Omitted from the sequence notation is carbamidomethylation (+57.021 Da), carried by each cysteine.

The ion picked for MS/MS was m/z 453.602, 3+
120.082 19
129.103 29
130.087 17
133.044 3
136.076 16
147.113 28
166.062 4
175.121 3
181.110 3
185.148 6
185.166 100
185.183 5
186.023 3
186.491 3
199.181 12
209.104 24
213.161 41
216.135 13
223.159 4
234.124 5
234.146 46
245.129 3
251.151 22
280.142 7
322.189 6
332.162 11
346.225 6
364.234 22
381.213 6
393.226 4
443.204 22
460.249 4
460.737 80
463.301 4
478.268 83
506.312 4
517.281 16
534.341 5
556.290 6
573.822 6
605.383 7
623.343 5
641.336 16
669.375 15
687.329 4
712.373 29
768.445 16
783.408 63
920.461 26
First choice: IVLLHAAYPFSK - very high, 99%
Modifications: none
Formula: C67H103N15O15
Monoisotopic mass: 1357.7758 Da
Intensity explained: 86%
Residues the ladder does not order: I1-V2
Peaks accounted for: 120.082 imm. F, 129.103 y1-H2O, 130.087 y1-NH3, 136.076 imm. Y, 147.113 y1, 181.110 int. HA-CO, 185.166 a2, 209.104 int. HA, 213.161 b2, 216.135 y2-H2O, 234.146 y2, 245.129 int. PF, 251.151 int. LH, 280.142 int. HAA, 322.189 int. LHA, 332.162 int. AYP, 364.234 int. LLH, 381.213 y3, 393.226 int. LHAA, 443.204 int. HAAY, 460.249 y4-H2O, 460.737 y8++, 478.268 y4, 517.281 y9++, 573.822 y10++, 641.336 y5, 712.373 y6, 783.408 y7, 920.461 y8

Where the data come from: The biological source of the sample is Arabidopsis thaliana. Sample conditions: strain: Col-0; genotype: wild type; material: seedlings (cotyledons); treatment: lincomycin; time: 6 days after sowing; extract: soluble protein fraction. The digesting enzyme was trypsin. Acquired on Q Exactive.